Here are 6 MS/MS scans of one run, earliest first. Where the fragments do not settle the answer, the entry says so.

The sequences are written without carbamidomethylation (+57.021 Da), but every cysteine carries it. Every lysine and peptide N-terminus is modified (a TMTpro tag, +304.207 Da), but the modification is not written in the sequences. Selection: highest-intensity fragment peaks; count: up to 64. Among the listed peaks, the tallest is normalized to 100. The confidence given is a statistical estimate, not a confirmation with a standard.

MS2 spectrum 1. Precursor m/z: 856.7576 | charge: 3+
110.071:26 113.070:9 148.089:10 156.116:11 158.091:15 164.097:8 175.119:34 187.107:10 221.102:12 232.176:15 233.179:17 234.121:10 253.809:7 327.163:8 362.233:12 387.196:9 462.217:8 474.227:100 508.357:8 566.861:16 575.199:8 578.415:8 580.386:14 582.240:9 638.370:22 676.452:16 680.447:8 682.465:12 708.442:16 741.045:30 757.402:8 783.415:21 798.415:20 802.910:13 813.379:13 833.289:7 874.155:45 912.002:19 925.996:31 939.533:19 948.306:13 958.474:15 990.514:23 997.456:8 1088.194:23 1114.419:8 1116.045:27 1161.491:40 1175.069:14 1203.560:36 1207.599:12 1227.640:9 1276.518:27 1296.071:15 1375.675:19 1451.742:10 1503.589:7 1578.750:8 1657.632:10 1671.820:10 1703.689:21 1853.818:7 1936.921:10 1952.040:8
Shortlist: {"KGAPSQDDESGGIEDSPDR": 0.85}
PTMs: only the fixed ones; Intensity explained: 29%; Bond coverage: 8 of 18; Measured neutral mass: 2567.251 Da
Assignments:
mz,ion
474.227,y(4)
1161.491,y(11)
175.119,y(1)
925.996,b(13)(2+)
1276.518,y(12)
990.514,b(14)(2+)
1703.689,y(16)
158.091,y(1)-NH3
813.379,y(7)-H2O
387.196,y(3)

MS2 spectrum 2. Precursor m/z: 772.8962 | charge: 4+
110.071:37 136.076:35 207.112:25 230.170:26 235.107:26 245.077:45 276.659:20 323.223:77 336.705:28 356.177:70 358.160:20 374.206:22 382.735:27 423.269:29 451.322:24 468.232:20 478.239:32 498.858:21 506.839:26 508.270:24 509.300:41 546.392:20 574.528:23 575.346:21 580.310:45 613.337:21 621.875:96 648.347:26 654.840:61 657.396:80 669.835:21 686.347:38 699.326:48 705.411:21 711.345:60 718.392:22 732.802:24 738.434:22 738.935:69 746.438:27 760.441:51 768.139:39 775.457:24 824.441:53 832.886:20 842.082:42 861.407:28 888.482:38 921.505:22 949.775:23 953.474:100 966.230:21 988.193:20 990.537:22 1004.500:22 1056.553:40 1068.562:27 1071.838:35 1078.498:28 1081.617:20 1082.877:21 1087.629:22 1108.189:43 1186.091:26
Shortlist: {"M[Oxidation]QMLEDEDDLAYAETEKK at M+1": 0.98}
PTMs: oxidation on M1; Intensity explained: 32%; Bond coverage: 9 of 17; Measured neutral mass: 3087.556 Da (M+1 peak)
Assignments:
mz,ion
953.474,b(5)
621.875,y(5)(2+)
657.396,y(6)(2+)
738.935,y(7)(2+)
711.345,b(3)
824.441,b(4)
760.441,b(4)-CH4SO
580.310,b(2)
768.139,precursor-H2O(4+)
136.076,imm Y
506.839,y(3)(2+)
451.322,y(1)
358.160,int. LED

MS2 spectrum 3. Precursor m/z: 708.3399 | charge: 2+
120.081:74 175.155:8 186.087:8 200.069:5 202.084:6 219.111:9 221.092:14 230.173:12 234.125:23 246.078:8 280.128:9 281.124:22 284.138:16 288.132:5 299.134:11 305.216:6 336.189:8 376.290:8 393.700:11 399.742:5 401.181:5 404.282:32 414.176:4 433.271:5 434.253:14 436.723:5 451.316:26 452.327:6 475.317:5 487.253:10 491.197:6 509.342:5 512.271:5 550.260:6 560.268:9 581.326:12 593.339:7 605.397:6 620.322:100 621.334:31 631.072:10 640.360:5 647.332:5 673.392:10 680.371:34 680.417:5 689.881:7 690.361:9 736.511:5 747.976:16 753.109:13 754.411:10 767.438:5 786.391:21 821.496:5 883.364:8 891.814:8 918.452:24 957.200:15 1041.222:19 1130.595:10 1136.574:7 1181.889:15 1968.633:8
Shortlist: {"EADPSNFANF": 0.35}
Measured neutral mass: 1414.665 Da
Assignments:
mz,ion
620.322,b(3)
120.081,imm F
918.452,b(6)
281.124,int. PSN-H2O
786.391,b(5)-H2O
434.253,b(1)
299.134,int. PSN
280.128,y(2)
1136.574,b(8)
305.216,intact tag

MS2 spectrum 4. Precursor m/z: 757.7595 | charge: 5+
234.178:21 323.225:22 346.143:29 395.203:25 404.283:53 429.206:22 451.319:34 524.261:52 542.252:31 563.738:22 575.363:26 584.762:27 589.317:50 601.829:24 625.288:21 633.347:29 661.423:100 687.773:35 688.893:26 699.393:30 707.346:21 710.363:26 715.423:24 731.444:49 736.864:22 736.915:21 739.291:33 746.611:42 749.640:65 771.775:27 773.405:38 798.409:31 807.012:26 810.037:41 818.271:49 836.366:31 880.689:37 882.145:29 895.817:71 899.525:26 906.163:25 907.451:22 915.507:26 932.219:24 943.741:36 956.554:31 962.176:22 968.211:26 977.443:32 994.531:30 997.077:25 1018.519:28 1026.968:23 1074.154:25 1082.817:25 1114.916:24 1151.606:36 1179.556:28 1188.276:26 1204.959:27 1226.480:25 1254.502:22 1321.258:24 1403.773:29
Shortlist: {"VSGISMDVAVPEETGQDPALEVEQCSCPPGYR at M+3": 0.60}
Measured neutral mass: 3783.761 Da (M+3 peak)
Assignments:
mz,ion
661.423,b(4)
404.283,b(1)
589.317,y(5)
836.366,y(7)
994.531,b(7)
395.203,y(3)

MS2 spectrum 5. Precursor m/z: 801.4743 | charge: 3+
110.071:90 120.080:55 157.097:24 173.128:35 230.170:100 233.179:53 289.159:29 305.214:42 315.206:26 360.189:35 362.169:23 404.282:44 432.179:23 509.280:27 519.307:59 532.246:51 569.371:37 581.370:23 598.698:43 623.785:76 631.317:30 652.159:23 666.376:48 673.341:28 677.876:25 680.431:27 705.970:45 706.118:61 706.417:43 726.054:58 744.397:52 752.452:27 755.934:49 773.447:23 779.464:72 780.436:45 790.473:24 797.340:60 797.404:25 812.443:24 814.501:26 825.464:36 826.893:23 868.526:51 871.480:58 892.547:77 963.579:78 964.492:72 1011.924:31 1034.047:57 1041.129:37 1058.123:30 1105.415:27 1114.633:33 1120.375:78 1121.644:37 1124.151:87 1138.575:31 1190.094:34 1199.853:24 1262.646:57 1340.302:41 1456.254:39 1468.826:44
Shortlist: {"VDFILLKYGLVGGEGGR at M+1": 0.99}
PTMs: only the fixed ones; Intensity explained: 24%; Bond coverage: 10 of 16; Measured neutral mass: 2401.401 Da (M+1 peak)
Assignments:
mz,ion
892.547,b(5)
779.464,b(4)
964.492,y(10)
519.307,b(2)
120.080,imm F
744.397,y(8)
532.246,y(6)
868.526,y(14)(2+)
666.376,b(3)
404.282,b(1)
305.214,intact tag
631.317,y(7)
289.159,y(3)

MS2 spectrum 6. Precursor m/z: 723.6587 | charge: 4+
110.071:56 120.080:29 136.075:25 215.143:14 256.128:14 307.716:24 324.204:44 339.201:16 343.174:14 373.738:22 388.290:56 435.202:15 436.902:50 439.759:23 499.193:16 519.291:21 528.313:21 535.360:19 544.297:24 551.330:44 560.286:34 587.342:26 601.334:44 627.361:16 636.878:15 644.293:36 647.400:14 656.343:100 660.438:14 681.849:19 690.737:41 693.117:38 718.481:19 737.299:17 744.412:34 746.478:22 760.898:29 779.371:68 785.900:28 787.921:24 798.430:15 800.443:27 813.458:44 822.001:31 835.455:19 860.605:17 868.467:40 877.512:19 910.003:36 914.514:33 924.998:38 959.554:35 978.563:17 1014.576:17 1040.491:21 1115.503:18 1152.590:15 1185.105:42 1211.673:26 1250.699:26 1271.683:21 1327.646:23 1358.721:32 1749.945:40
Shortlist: {"TIQVMLLTISEFKPTYQDR": 0.80}
Measured neutral mass: 2890.606 Da
Assignments:
mz,ion
779.371,y(6)
1358.721,y(8)
120.080,imm F
1211.673,y(7)
136.075,imm Y
787.921,y(10)(2+)
746.478,b(4)
718.481,a(4)
877.512,b(5)
835.455,y(11)-H2O(2+)
647.400,b(3)

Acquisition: In terms of species, the sample is from Homo sapiens. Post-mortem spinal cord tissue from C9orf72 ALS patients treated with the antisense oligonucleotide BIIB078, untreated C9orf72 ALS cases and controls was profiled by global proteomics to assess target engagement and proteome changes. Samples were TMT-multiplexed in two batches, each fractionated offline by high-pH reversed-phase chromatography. Conditions of this sample: run type: fraction series; material: spinal cord tissue; extract: high-pH reversed-phase peptide fraction; fraction: 49. Proteins were cut into peptides with trypsin. Which instrument and fragmentation? Orbitrap Astral and HCD.